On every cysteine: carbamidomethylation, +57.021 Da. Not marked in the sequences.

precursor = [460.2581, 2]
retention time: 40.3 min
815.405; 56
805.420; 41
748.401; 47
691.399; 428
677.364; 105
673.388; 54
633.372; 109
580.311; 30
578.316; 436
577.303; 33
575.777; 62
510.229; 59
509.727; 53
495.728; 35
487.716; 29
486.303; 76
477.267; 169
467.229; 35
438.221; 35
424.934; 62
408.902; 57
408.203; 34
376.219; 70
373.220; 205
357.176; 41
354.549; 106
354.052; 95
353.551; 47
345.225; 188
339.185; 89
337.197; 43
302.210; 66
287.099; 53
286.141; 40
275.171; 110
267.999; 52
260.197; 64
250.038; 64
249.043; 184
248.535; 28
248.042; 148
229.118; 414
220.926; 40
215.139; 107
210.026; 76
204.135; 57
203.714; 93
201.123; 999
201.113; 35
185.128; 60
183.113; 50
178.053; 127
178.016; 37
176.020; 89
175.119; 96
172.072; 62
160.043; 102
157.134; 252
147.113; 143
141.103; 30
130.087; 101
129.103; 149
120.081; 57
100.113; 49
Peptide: DLLTTTAGK, 0.99
Mods: none
Formula: C39H70N10O15
Error: -0.6 ppm
Intensity explained: 47%
Bond coverage: 7 of 8
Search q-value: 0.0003
Taxon: Homo sapiens
Precursor neutral mass: 918.502 Da
Order not fixed by the main ion series: D1-L2
Peaks accounted for:
815.405; 56 none
805.420; 41 none
748.401; 47 none
691.399; 428 y7
677.364; 105 none
673.388; 54 y7-H2O
633.372; 109 none
580.311; 30 none
578.316; 436 y6
577.303; 33 none
575.777; 62 none
510.229; 59 none
509.727; 53 none
495.728; 35 none
487.716; 29 none
486.303; 76 none
477.267; 169 y5
467.229; 35 none
438.221; 35 none
424.934; 62 none
408.902; 57 none
408.203; 34 none
376.219; 70 y4
373.220; 205 none
357.176; 41 none
354.549; 106 none
354.052; 95 none
353.551; 47 none
345.225; 188 none
339.185; 89 none
337.197; 43 y7-H2O++
302.210; 66 none
287.099; 53 none
286.141; 40 none
275.171; 110 y3
267.999; 52 none
260.197; 64 none
250.038; 64 none
249.043; 184 none
248.535; 28 none
248.042; 148 none
229.118; 414 b2
220.926; 40 none
215.139; 107 internal LT
210.026; 76 none
204.135; 57 y2
203.714; 93 none
201.123; 999 a2
201.113; 35 none
185.128; 60 none
183.113; 50 none
178.053; 127 none
178.016; 37 none
176.020; 89 none
175.119; 96 none
172.072; 62 none
160.043; 102 none
157.134; 252 none
147.113; 143 y1
141.103; 30 none
130.087; 101 y1-NH3
129.103; 149 y1-H2O
120.081; 57 none
100.113; 49 none
Likely interfering peptide: NGDFLPTR/2 at m/z 460.24, with b2 172.072, y1 175.119, b3 287.099, y3 373.220, y4 486.303, y5 633.372, y6 748.401, y7 805.420

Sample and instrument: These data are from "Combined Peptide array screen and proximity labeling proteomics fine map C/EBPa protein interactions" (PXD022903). The sample originates from Homo sapiens. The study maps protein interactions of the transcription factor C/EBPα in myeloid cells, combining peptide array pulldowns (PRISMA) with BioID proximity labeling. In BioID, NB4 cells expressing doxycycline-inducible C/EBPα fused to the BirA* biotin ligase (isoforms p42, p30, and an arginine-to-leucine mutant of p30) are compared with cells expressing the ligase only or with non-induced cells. Sample conditions: strain: NB4; material: cells; extract: neutravidin pulldown of biotinylated proteins; method: BioID, label-free DDA, Q Exactive HF-X. The enzyme used for digestion was trypsin. The spectra were recorded with HCD fragmentation.